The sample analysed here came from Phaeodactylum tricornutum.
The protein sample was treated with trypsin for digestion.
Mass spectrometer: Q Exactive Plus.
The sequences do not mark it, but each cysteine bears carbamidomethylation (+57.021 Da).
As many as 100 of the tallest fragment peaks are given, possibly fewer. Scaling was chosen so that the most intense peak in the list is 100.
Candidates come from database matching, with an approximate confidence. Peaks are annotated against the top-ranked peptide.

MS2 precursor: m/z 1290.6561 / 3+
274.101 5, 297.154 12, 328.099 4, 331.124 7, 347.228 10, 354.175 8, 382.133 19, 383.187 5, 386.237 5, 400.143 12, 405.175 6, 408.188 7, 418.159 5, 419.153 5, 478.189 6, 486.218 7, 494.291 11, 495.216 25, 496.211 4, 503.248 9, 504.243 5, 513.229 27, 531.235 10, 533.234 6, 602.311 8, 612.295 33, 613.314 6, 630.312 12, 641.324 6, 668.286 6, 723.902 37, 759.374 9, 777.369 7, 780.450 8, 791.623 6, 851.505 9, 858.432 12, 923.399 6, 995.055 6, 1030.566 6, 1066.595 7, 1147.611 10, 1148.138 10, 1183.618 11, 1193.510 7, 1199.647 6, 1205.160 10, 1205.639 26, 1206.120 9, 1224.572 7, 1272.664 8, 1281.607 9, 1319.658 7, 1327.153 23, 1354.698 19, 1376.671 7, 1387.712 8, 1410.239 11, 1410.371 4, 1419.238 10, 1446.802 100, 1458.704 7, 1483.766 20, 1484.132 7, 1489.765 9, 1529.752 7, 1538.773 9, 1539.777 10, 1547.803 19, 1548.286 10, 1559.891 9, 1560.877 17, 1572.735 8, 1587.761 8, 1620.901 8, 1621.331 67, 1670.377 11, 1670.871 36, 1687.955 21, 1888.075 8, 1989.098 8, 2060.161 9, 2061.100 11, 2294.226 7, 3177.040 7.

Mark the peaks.
274.101	b3+
331.124	b4+
347.228	y3+
400.143	b5-H2O+
405.175	FQE internal
418.159	b5+
494.291	y4+
503.248	a6+
504.243	VFQE internal
513.229	b6-H2O+
531.235	b6+
533.234	FQEQ internal
602.311	a7+
612.295	b7-H2O+
630.312	b7+
723.902	y13++
759.374	b8-H2O+
777.369	b8+
780.450	y14++
851.505	y7+
995.055	y18++
1030.566	y19++
1147.611	y21++
1205.160	y22++
1354.698	y25++
1410.239	y26-NH3++
1446.802	y13+
1538.773	y28-NH3++
1559.891	y14+
1670.377	y30++
1670.871	y30++ isotope
1687.955	y15+
1888.075	y17+
1989.098	y18+
2060.161	y19+
2294.226	y21+

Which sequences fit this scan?
1) SEGGSIVFQEQEGIDYAATTVQLPGGERVPFLFTVK	99%